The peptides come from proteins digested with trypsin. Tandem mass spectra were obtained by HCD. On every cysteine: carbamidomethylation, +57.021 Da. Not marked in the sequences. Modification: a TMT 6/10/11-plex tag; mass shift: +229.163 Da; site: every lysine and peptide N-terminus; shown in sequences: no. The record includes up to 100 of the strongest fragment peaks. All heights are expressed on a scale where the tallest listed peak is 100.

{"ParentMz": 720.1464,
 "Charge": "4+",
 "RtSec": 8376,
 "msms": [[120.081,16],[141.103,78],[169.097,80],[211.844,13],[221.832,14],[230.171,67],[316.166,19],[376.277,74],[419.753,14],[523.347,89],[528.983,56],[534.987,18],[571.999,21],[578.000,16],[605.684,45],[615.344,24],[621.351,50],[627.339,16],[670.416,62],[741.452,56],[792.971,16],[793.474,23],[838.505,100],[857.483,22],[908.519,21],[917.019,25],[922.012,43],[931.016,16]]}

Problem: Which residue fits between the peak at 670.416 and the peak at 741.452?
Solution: Gap 71.036: alanine (A), residue mass 71.037.

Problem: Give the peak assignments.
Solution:
120.081 → imm(F)
141.103 → int PA-CO
169.097 → int PA
230.171 → whole tag
316.166 → int PAF
376.277 → y1
419.753 → y5++
523.347 → y2
670.416 → y3
741.452 → y4
792.971 → b9-H3PO4++
793.474 → b9-H3PO4++ isotope
838.505 → y5
922.012 → b11-H3PO4++

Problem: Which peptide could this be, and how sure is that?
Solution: KQS(ph)GKAAEDEEVPAFFK (99%)

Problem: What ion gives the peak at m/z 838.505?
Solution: At m/z 838.505 the ion is y5, which denotes the last 5 residues (PAFFK), charge 1+.

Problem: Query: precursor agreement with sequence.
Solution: The mass error is +2.4 ppm, as the calculated m/z is 720.1447.

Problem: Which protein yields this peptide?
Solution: Dihydropyrimidinase-related protein 2 (Dpysl2, A0AAQ4VMY7), residues 5 to 21.